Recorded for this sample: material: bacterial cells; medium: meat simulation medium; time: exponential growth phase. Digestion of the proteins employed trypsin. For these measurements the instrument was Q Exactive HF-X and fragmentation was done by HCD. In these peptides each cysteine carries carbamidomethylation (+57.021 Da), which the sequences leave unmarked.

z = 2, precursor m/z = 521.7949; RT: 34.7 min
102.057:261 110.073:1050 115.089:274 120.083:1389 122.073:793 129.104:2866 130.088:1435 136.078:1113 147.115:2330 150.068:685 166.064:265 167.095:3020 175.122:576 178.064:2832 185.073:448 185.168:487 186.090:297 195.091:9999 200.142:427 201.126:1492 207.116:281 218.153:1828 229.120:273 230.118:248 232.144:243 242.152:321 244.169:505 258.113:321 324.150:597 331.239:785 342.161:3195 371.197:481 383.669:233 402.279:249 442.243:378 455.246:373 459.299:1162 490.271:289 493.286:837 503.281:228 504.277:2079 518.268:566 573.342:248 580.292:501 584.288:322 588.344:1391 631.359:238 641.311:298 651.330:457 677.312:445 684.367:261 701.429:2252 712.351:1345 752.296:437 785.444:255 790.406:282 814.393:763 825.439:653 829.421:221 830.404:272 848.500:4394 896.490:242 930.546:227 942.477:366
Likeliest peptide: GHFIEGALAK
Est. probability: 99%
Mods: none | Monoisotopic mass: 1041.5607 Da | Precursor error: +13.9 ppm | Matched intensity: 71% | Cleavages seen: 9 of 9 | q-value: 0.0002 | Observed mass: 1041.575 Da
Annotation: 102.057 -> imm. E, 110.073 -> imm. H, 120.083 -> imm. F, 129.104 -> y1-H2O, 130.088 -> y1-NH3, 147.115 -> y1, 167.095 -> a2, 195.091 -> b2, 200.142 -> y2-H2O, 201.126 -> y2-NH3, 218.153 -> y2, 242.152 -> GAL internal, 258.113 -> EGA internal, 324.150 -> b3-H2O, 331.239 -> y3, 342.161 -> b3, 371.197 -> IEGA internal, 402.279 -> y4, 455.246 -> b4, 459.299 -> y5, 493.286 -> y9^2+, 584.288 -> b5, 588.344 -> y6, 641.311 -> b6, 701.429 -> y7, 712.351 -> b7, 825.439 -> b8, 848.500 -> y8